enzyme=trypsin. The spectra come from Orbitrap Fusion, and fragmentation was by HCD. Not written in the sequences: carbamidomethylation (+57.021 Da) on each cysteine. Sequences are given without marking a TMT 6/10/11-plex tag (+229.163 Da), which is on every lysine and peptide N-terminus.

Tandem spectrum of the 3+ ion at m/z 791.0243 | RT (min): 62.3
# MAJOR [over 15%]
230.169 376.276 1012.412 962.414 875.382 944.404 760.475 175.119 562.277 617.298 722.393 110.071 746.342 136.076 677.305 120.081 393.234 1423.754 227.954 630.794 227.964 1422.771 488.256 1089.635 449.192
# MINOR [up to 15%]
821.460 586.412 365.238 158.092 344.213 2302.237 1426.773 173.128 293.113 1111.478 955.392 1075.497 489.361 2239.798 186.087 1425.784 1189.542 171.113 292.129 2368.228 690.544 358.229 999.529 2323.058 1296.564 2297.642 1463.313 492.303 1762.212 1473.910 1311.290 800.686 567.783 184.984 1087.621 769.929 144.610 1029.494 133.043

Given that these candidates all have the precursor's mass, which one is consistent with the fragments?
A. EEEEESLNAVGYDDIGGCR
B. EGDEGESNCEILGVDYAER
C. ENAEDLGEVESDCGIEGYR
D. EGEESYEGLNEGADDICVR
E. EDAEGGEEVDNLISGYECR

EEEEESLNAVGYDDIGGCR, option A. b and y ion matches: 15 for A, 1 for B, 1 for C, 1 for D and 1 for E.

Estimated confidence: 99%
Assignments:
133.043 → imm. C(cam)
136.076 → imm. Y
158.092 → y1-NH3
175.119 → y1
230.169 → whole tag
449.192 → y4
488.256 → b2
562.277 → y5
617.298 → b3
677.305 → y6
746.342 → b4
875.382 → b5
944.404 → b6-H2O
955.392 → y8
962.414 → b6
1012.412 → y9
1075.497 → b7
1111.478 → y10
1189.542 → b8
1296.564 → y12